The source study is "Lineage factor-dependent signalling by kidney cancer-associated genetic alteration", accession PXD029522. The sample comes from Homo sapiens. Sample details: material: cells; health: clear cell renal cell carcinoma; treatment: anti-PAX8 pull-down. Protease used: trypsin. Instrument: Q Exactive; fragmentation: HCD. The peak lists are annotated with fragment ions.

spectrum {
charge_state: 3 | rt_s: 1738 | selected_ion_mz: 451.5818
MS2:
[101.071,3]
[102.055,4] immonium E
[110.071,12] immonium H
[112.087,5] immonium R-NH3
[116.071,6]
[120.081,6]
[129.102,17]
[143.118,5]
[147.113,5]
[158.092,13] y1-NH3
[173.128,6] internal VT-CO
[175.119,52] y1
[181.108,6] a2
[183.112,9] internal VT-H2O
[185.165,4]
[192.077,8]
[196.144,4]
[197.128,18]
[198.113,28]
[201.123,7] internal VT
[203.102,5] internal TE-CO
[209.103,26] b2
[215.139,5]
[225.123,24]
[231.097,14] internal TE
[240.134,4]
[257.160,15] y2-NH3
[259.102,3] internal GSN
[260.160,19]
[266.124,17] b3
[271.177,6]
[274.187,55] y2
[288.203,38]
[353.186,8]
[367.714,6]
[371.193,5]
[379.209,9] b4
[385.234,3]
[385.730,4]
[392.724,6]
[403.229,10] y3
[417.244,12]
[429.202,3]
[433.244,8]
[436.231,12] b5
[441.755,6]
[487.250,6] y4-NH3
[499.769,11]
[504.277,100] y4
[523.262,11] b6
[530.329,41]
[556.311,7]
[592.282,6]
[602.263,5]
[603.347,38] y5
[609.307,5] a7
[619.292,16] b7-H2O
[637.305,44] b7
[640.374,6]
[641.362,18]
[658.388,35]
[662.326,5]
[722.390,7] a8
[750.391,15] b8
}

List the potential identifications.
AHGLGSNLVTEVR - confident

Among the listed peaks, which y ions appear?
y1, y2, y3, y4 and y5.

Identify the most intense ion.
That peak, m/z 504.277, is y4: the last 4 residues (TEVR), charge 1+.

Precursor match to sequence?
Theory gives m/z 451.5809; the error is then +2.0 ppm.

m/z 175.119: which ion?
mz=175.119; ion=y1; description=the last residue (R), charge 1+